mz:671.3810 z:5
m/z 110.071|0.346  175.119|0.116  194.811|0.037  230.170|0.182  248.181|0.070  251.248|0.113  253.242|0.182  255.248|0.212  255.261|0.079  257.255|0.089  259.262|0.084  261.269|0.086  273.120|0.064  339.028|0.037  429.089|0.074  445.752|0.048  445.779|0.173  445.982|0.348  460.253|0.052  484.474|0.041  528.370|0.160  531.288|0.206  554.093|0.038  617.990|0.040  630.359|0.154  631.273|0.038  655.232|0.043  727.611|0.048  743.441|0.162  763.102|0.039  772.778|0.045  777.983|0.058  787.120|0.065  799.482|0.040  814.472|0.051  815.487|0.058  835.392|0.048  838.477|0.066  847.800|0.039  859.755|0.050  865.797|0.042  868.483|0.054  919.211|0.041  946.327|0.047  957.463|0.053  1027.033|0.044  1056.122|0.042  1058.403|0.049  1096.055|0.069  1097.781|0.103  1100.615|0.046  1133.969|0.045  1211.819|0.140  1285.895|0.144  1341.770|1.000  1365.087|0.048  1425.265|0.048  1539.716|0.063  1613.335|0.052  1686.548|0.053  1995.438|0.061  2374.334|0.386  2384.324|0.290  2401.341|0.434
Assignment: K[TMT6plex]AVIVK[TMT6plex]NIDDGTADRPYSHALVAGIDR (60%); alternatively [TMT6plex]-KAVIVK[TMT6plex]NIDDGTADRPYSHALVAGIDR (30%)
Source protein: 60S ribosomal protein L27 (A0A3Q2D2Q8); Residues: 22-48
Peak identities, assuming the first:
m/z 110.071|0.346(Imm-H)  175.119|0.116(y1)  194.811|0.037(?)  230.170|0.182(intact tag)  248.181|0.070(?)  251.248|0.113(?)  253.242|0.182(?)  255.248|0.212(?)  255.261|0.079(?)  257.255|0.089(?)  259.262|0.084(?)  261.269|0.086(?)  273.120|0.064(y2-NH3)  339.028|0.037(?)  429.089|0.074(?)  445.752|0.048(?)  445.779|0.173(?)  445.982|0.348(?)  460.253|0.052(y4)  484.474|0.041(?)  528.370|0.160(b3)  531.288|0.206(y5)  554.093|0.038(?)  617.990|0.040(?)  630.359|0.154(y6)  631.273|0.038(?)  655.232|0.043(?)  727.611|0.048(?)  743.441|0.162(y7)  763.102|0.039(?)  772.778|0.045(?)  777.983|0.058(b10++)  787.120|0.065(?)  799.482|0.040(?)  814.472|0.051(y8)  815.487|0.058(?)  835.392|0.048(?)  838.477|0.066(?)  847.800|0.039(?)  859.755|0.050(?)  865.797|0.042(?)  868.483|0.054(?)  919.211|0.041(?)  946.327|0.047(?)  957.463|0.053(?)  1027.033|0.044(?)  1056.122|0.042(?)  1058.403|0.049(?)  1096.055|0.069(?)  1097.781|0.103(b6)  1100.615|0.046(?)  1133.969|0.045(?)  1211.819|0.140(b7)  1285.895|0.144(?)  1341.770|1.000(?)  1365.087|0.048(?)  1425.265|0.048(?)  1539.716|0.063(?)  1613.335|0.052(?)  1686.548|0.053(?)  1995.438|0.061(?)  2374.334|0.386(?)  2384.324|0.290(b18-H2O)  2401.341|0.434(?)

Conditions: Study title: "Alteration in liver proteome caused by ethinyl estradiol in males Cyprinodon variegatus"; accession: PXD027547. The sample was sourced from Cyprinodon variegatus. Sample details: run type: fraction series; material: liver; sex: male; TMT mix: 5 ethinyl estradiol 100 ng/L pools and 5 solvent control (DMSO) pools; time: 7 days exposure. The proteins underwent trypsin digestion. For these measurements the instrument was LTQ Orbitrap Elite.